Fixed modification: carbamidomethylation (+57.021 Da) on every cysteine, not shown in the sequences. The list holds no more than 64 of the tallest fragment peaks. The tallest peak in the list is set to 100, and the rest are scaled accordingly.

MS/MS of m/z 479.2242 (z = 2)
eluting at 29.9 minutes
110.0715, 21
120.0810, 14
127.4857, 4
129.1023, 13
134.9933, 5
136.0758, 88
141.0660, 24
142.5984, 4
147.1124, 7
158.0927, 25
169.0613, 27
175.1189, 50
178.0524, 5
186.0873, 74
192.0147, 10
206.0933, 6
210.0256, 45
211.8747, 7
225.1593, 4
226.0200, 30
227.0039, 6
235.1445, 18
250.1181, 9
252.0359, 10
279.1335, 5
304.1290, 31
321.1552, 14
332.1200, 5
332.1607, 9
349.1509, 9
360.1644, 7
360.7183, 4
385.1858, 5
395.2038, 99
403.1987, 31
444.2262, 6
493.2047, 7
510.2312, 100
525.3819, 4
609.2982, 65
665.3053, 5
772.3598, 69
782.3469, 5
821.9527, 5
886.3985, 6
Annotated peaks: y1 = 175.1189, y3 = 395.2038, y4 = 510.2312, y5 = 609.2982, y6 = 772.3598, y7 = 886.3985, b2 = 186.0873, b3 = 349.1509, y4-NH3 = 493.2047, b2-NH3 = 169.0613, b3-NH3 = 332.1200, a2 = 158.0927, a3 = 321.1552, immonium Y = 136.0758
Top hit: ANYVDGYR
How sure: 0.99
Lower-ranked matches: none
PTMs: none | Calculated monoisotopic mass: 956.4352 Da | Mass error: -1.4 ppm | Cleavages seen: 6 of 7 | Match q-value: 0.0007 | Stretches of unproven order: G6-Y7

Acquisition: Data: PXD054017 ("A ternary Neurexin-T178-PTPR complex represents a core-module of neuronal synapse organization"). The study covers Mus musculus and Rattus norvegicus. Recorded for this sample: genotype: T178B knockdown (shRNA); treatment: affinity purification with anti-PTPRS; method: Q Exactive HF-X, HCD top25. Enzymatic digestion was performed using trypsin.